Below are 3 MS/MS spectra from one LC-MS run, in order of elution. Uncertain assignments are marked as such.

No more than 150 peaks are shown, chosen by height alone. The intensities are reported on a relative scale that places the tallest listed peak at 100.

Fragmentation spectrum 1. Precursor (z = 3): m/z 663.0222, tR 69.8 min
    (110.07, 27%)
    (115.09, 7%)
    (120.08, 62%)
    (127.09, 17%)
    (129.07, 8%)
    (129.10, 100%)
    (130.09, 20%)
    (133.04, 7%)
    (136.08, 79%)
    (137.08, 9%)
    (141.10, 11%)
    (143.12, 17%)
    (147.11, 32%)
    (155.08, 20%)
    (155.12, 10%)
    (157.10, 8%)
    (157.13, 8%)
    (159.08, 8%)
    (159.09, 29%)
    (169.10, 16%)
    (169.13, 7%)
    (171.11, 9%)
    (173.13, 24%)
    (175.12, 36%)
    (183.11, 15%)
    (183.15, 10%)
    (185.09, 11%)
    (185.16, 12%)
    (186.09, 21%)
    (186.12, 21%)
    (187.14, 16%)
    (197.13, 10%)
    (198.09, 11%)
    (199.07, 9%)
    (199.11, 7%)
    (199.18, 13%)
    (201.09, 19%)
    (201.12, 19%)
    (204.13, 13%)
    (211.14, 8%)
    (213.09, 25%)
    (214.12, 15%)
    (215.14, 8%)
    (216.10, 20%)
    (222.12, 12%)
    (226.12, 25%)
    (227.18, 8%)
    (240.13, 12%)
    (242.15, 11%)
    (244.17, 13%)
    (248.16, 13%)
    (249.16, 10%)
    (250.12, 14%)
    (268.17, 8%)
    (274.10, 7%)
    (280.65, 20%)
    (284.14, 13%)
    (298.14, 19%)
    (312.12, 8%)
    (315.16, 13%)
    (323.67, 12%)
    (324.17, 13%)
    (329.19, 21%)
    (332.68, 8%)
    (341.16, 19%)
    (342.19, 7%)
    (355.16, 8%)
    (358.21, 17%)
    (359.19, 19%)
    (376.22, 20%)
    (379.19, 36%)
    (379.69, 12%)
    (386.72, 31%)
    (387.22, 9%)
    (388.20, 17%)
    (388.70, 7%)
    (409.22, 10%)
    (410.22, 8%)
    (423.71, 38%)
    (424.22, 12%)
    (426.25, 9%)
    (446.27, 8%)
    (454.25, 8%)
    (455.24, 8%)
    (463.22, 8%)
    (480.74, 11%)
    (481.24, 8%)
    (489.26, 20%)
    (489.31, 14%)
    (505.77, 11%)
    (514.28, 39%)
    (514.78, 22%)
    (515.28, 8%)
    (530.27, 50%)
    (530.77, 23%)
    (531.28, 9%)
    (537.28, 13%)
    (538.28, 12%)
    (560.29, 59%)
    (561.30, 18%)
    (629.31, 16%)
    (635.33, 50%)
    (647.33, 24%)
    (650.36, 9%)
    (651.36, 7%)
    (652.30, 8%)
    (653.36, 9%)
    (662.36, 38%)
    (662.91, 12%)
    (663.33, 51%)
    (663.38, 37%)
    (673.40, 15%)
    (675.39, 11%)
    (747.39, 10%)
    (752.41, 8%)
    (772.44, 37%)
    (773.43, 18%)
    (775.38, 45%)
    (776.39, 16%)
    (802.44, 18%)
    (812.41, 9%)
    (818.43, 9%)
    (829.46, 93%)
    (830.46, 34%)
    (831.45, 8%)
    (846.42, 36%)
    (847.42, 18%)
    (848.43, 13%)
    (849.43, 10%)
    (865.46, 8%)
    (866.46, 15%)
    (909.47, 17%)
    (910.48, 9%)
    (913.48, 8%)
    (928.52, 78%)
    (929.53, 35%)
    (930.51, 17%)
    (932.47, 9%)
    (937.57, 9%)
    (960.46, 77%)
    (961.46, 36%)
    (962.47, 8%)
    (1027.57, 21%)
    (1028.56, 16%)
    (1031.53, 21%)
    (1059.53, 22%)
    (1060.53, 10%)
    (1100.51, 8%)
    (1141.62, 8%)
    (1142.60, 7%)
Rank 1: [Carbamidomethyl]-RQFASQANVVGPWIQTK
Estimated probability: 70%
Assigned peaks:
120.08 → imm(F)
127.09 → GP-CO internal
129.10 → y(1)-H2O
130.09 → y(1)-NH3
147.11 → y(1)
155.08 → GP internal
157.10 → VG internal
159.08 → AS internal
159.09 → imm(W)
186.09 → AN internal
186.12 → NV-CO internal
198.09 → SQ-H2O internal
214.12 → NV internal
216.10 → SQ internal
242.15 → IQ internal
248.16 → y(2)
280.65 → b(4) 2+
284.14 → PW internal
315.16 → b(5)-H2O 2+
329.19 → y(5)-H2O 2+
341.16 → GPW internal
342.19 → b(2)
358.21 → y(3)-H2O
359.19 → y(3)-NH3
376.22 → y(3)
379.19 → b(6)-H2O 2+
379.69 → b(6)-H2O 2+ isotope
386.72 → y(6) 2+
387.22 → y(6) 2+ isotope
388.20 → b(6) 2+
388.70 → b(6) 2+ isotope
423.71 → b(7) 2+
424.22 → b(7) 2+ isotope
454.25 → GPWI internal
480.74 → b(8) 2+
481.24 → b(8) 2+ isotope
489.26 → b(3)
489.31 → y(4)
530.27 → b(9) 2+
530.77 → b(9) 2+ isotope
531.28 → b(9) 2+ 2nd isotope
560.29 → b(4)
561.30 → b(4) isotope
629.31 → b(5)-H2O
647.33 → b(5)
747.39 → a(6)
772.44 → y(6)
775.38 → b(6)
776.39 → b(6) isotope
818.43 → a(7)
829.46 → y(7)
830.46 → y(7) isotope
846.42 → b(7)
847.42 → b(7) isotope
928.52 → y(8)
929.53 → y(8) isotope
932.47 → a(8)
960.46 → b(8)
961.46 → b(8) isotope
962.47 → b(8) 2nd isotope
1031.53 → a(9)
1059.53 → b(9)
1060.53 → b(9) isotope

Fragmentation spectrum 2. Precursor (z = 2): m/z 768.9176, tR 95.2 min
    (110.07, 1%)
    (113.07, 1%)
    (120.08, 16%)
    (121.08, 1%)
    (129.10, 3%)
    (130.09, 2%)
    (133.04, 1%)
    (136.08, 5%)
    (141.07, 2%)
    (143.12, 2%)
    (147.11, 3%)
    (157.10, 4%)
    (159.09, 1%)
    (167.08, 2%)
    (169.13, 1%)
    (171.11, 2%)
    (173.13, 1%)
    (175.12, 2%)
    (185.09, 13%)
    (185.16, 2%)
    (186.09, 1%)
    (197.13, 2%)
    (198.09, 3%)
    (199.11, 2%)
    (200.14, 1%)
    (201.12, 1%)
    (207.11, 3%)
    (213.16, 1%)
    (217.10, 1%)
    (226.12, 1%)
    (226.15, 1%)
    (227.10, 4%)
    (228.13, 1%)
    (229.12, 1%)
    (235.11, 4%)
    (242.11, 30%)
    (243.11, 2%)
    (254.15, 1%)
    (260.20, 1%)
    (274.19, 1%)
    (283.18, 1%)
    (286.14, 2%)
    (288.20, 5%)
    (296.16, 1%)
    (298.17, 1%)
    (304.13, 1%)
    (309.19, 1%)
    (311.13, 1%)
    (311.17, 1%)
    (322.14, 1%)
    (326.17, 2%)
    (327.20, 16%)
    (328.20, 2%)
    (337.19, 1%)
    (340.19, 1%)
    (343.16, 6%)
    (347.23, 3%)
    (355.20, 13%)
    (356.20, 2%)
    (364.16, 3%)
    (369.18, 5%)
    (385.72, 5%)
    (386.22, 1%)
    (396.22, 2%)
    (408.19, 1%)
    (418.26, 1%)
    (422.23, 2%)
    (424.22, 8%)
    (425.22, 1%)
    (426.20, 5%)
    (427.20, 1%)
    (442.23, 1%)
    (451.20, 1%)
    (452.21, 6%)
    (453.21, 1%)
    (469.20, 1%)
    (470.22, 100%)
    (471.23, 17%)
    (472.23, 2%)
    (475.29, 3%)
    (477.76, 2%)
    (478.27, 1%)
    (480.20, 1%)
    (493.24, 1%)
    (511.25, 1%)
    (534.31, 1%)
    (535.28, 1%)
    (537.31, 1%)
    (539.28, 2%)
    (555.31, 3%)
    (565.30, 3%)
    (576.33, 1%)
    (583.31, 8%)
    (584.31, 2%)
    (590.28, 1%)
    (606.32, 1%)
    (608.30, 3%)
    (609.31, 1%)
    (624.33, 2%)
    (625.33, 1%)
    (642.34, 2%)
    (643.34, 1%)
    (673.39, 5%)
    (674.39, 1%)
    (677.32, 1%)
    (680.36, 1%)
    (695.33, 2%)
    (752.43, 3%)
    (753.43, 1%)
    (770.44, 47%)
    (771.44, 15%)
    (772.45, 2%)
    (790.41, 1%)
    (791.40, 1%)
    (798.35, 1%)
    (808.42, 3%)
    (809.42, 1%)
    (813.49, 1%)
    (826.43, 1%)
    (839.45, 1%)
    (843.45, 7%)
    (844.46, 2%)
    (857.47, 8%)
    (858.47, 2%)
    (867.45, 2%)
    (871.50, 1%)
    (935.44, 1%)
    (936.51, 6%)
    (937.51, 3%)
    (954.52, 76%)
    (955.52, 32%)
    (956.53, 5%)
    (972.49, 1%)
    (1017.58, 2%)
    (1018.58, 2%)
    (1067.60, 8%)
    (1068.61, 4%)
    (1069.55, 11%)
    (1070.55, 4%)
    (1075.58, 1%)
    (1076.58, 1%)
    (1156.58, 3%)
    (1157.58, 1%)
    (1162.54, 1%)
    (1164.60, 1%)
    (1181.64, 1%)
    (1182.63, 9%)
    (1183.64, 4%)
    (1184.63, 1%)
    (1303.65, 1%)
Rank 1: [Delta:H(2)C(2)]-TGGLDLPSPPTGASLK
Estimated probability: 90%
Modifications: an acetaldehyde adduct on the N-terminus | Explained intensity: 67% | Bond coverage: 14 of 15 | Source protein: Procollagen C-endopeptidase enhancer 1 (PCOLCE, Q15113)
Assigned peaks:
129.10 → y(1)-H2O
130.09 → y(1)-NH3
143.12 → GL-CO internal
147.11 → y(1)
157.10 → a(2)
167.08 → b(2)-H2O
171.11 → GL internal
173.13 → SL-CO internal
185.09 → b(2)
186.09 → b(2) isotope
199.11 → PT internal
201.12 → SL internal
228.13 → GGL internal
229.12 → LD internal
242.11 → b(3)
243.11 → b(3) isotope
260.20 → y(2)
286.14 → GLD internal
296.16 → PPT internal
298.17 → LPS internal
326.17 → DLP internal
327.20 → a(4)
328.20 → a(4) isotope
337.19 → b(4)-H2O
343.16 → GGLD internal
347.23 → y(3)
355.20 → b(4)
356.20 → b(4) isotope
385.72 → y(8) 2+
386.22 → y(8) 2+ isotope
418.26 → y(4)
424.22 → PPTGA internal
425.22 → PPTGA internal isotope
442.23 → a(5)
452.21 → b(5)-H2O
453.21 → b(5)-H2O isotope
470.22 → b(5)
471.23 → b(5) isotope
472.23 → b(5) 2nd isotope
475.29 → y(5)
477.76 → y(10) 2+
478.27 → y(10) 2+ isotope
511.25 → PPTGAS internal
534.31 → y(11) 2+
555.31 → a(6)
565.30 → b(6)-H2O
576.33 → y(6)
583.31 → b(6)
584.31 → b(6) isotope
673.39 → y(7)
674.39 → y(7) isotope
680.36 → b(7)
752.43 → y(8)-H2O
753.43 → y(8)-H2O isotope
839.45 → y(9)-H2O
857.47 → y(9)
858.47 → y(9) isotope
936.51 → y(10)-H2O
937.51 → y(10)-H2O isotope
954.52 → y(10)
955.52 → y(10) isotope
956.53 → y(10) 2nd isotope
1067.60 → y(11)
1068.61 → y(11) isotope
1182.63 → y(12)
1183.64 → y(12) isotope
1184.63 → y(12) 2nd isotope

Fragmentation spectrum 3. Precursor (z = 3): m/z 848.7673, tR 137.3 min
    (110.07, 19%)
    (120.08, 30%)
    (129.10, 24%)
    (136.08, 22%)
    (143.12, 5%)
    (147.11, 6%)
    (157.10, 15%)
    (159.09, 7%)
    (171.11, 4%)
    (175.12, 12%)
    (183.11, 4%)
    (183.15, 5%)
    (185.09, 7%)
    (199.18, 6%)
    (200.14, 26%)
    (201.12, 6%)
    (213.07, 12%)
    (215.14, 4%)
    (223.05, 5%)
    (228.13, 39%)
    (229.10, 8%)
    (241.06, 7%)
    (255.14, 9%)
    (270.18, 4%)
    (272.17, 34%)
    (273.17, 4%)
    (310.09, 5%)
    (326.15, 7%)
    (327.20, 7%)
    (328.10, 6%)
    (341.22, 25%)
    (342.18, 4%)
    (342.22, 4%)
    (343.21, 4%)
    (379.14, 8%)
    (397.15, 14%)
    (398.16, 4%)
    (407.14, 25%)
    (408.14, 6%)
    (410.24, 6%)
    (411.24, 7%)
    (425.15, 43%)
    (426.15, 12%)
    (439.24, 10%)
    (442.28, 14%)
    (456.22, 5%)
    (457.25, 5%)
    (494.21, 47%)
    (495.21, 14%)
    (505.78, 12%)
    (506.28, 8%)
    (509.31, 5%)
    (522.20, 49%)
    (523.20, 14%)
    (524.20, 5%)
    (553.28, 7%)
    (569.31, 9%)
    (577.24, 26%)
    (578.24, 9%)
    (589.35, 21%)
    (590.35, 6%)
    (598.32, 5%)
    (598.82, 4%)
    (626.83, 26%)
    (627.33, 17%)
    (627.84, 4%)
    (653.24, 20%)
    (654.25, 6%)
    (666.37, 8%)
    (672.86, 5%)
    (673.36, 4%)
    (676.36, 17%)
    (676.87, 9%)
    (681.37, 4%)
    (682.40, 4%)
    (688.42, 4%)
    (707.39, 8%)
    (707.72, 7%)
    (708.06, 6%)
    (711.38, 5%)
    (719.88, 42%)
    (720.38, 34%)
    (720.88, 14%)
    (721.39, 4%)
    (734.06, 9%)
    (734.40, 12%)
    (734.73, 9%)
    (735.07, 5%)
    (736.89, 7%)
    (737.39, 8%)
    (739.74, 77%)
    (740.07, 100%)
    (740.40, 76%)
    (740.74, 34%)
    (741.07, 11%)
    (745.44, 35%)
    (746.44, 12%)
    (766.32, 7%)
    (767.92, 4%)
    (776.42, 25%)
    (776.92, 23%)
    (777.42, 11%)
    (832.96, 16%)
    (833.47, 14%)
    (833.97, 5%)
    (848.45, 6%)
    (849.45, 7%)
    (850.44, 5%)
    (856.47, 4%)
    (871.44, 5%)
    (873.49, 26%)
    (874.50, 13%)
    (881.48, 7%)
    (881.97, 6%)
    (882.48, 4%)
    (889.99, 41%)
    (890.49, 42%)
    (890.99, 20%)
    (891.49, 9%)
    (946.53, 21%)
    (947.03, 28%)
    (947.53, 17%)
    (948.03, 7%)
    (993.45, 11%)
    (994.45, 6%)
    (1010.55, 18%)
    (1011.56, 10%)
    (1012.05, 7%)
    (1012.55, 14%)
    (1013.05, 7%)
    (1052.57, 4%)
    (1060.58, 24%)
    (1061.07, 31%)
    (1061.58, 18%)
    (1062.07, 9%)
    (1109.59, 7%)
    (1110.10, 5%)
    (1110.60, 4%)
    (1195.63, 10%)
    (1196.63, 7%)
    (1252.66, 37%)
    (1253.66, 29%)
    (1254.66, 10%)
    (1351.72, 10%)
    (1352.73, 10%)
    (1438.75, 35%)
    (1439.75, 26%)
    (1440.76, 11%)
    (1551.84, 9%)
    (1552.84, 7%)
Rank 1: C[Pyro-carbamidomethyl]PSPPMINLISVGGQHQGVFGLPR
Estimated probability: 75%
Assigned peaks:
110.07 → imm(H)
120.08 → imm(F)
129.10 → VG-CO internal
143.12 → GL-CO internal
157.10 → VG internal
171.11 → GL internal
175.12 → y(1)
183.11 → IS-H2O internal
185.09 → PS internal
200.14 → IN-CO internal
201.12 → IS internal
213.07 → a(2)
223.05 → b(2)-H2O
228.13 → IN internal
229.10 → PM internal
241.06 → b(2)
255.14 → y(2)-NH3
272.17 → y(2)
273.17 → y(2) isotope
310.09 → b(3)-H2O
326.15 → PPM internal
328.10 → b(3)
341.22 → INL internal
342.18 → PMI internal
342.22 → INL internal isotope
397.15 → a(4)
398.16 → a(4) isotope
407.14 → b(4)-H2O
408.14 → b(4)-H2O isotope
425.15 → b(4)
426.15 → b(4) isotope
439.24 → PPMI internal
442.28 → y(4)
494.21 → a(5)
495.21 → a(5) isotope
505.78 → y(9) 2+
506.28 → y(9) 2+ isotope
522.20 → b(5)
523.20 → b(5) isotope
553.28 → PPMIN internal
569.31 → PMINL internal
589.35 → y(5)
590.35 → y(5) isotope
598.32 → y(11) 2+
598.82 → y(11) 2+ isotope
626.83 → y(12) 2+
627.33 → y(12) 2+ isotope
627.84 → y(12) 2+ 2nd isotope
653.24 → b(6)
654.25 → b(6) isotope
666.37 → PPMINL internal
676.36 → y(13) 2+
676.87 → y(13) 2+ isotope
682.40 → PMINLI internal
688.42 → y(6)
719.88 → y(14) 2+
720.38 → y(14) 2+ isotope
720.88 → y(14) 2+ 2nd isotope
721.39 → y(14) 2+ 3rd isotope
739.74 → y(21) 3+
740.07 → y(21) 3+ isotope
740.40 → y(21) 3+ 2nd isotope
740.74 → y(21) 3+ 3rd isotope
745.44 → y(7)
746.44 → y(7) isotope
776.42 → y(15) 2+
776.92 → y(15) 2+ isotope
777.42 → y(15) 2+ 2nd isotope
832.96 → y(16) 2+
833.47 → y(16) 2+ isotope
833.97 → y(16) 2+ 2nd isotope
856.47 → y(8)-NH3
873.49 → y(8)
874.50 → y(8) isotope
881.48 → y(17)-NH3 2+
889.99 → y(17) 2+
890.49 → y(17) 2+ isotope
890.99 → y(17) 2+ 2nd isotope
891.49 → y(17) 2+ 3rd isotope
946.53 → y(18) 2+
947.03 → y(18) 2+ isotope
947.53 → y(18) 2+ 2nd isotope
948.03 → y(18) 2+ 3rd isotope
993.45 → b(9)
994.45 → b(9) isotope
1010.55 → y(9)
1011.56 → y(9) isotope
1060.58 → y(20) 2+
1061.07 → y(20) 2+ isotope
1061.58 → y(20) 2+ 2nd isotope
1062.07 → y(20) 2+ 3rd isotope
1195.63 → y(11)
1196.63 → y(11) isotope
1252.66 → y(12)
1253.66 → y(12) isotope
1254.66 → y(12) 2nd isotope
1351.72 → y(13)
1352.73 → y(13) isotope
1438.75 → y(14)
1439.75 → y(14) isotope
1440.76 → y(14) 2nd isotope
1551.84 → y(15)
1552.84 → y(15) isotope

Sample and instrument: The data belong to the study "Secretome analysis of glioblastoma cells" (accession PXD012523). Source species: Homo sapiens. The study asks which proteins glioblastoma cells secrete under hypoxia in a PERK-dependent way. Conditioned serum-free media from LN308 cells were collected after 72 h under hypoxia or normoxia, with or without the PERK inhibitor GSK2606414, and analysed by label-free shotgun proteomics. Conditions of this sample: strain: LN308 glioblastoma cell line; material: conditioned medium (secretome); medium: serum-free DMEM; extract: ethanol-precipitated proteins, tryptic digest. Proteins were digested with trypsin. Fragmentation: HCD; instrument: Q Exactive.